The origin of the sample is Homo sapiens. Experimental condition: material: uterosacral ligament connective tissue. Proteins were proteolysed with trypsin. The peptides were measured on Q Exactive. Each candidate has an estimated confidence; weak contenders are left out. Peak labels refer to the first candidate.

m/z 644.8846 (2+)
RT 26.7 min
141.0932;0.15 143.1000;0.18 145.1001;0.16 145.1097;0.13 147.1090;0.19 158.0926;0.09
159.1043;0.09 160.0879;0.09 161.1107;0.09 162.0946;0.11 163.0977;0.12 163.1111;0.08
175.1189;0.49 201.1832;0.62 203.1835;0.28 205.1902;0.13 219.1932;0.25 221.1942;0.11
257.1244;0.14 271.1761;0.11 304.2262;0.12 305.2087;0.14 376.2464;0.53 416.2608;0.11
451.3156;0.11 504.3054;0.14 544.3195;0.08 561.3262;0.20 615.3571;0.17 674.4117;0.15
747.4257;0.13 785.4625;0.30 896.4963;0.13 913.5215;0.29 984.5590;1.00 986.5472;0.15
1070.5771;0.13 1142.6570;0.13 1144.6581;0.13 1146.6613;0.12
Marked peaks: 376.2464: b1; 175.1189: y1; 785.4625: y8; 913.5215: y9; 561.3262: b3; 615.3571: y6; 674.4117: b4; 504.3054: b2; 257.1244: int AQG; 896.4963: y9-NH3; 416.2608: y4; 271.1761: y2-NH3; 158.0926: y1-NH3; 544.3195: y5
Peptide candidates:
- [iTRAQ8plex]-AQGIAQGAIR - 99%
Modifications: an iTRAQ 8-plex tag on the N-terminus | Share of listed intensity explained: 37% | Bonds covered: 7 of 9 | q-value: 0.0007 | Protein's organism: Homo sapiens | Order not shown by the fragments: G7-I9